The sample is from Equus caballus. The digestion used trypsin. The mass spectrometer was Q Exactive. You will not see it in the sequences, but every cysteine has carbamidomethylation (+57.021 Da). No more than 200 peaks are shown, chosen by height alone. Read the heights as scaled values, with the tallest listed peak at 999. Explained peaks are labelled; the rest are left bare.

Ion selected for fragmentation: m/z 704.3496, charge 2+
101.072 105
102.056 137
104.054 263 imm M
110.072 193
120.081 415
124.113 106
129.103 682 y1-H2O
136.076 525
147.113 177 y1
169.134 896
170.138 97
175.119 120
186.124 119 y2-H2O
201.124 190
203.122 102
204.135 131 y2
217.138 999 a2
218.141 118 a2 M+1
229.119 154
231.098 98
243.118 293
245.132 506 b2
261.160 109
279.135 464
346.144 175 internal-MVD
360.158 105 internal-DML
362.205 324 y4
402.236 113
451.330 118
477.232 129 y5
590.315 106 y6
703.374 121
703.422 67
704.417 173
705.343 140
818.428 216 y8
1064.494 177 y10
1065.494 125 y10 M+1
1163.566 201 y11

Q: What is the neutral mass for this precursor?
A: Using (m/z − 1.00728) × 2, the mass is 1406.685 Da.

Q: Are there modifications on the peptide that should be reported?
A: Negative.

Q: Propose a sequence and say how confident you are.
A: IMVDMLDLDGTGK (99%)

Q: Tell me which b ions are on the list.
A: b2.